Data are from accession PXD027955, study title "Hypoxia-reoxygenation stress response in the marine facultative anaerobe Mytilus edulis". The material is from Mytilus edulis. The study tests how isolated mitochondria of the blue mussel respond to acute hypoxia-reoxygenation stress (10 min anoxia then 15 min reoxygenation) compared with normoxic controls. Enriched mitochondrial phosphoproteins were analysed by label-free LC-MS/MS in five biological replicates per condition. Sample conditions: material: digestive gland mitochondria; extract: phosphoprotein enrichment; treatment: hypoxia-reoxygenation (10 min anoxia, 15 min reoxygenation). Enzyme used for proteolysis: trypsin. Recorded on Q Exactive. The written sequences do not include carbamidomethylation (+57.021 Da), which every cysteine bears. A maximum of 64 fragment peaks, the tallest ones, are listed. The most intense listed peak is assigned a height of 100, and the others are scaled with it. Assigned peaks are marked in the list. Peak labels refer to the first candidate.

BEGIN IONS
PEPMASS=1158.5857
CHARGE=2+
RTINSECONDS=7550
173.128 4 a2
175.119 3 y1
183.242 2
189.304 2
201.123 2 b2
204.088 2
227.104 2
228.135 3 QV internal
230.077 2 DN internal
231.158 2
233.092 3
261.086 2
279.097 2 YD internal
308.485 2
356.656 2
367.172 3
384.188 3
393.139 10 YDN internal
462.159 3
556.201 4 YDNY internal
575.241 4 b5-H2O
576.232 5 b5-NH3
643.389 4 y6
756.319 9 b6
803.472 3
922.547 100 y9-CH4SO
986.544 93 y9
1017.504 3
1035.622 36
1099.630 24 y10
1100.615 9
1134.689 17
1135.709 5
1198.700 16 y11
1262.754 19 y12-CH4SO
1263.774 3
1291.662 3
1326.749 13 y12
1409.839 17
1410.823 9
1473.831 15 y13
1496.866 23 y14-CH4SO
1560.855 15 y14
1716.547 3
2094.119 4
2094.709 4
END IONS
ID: SLYDNYSFQVIPVM(+15.99)GQVLAR (90%)
PTMs: oxidation on M14
Theoretical neutral mass: 2315.1620 Da
Precursor mass error: -2.2 ppm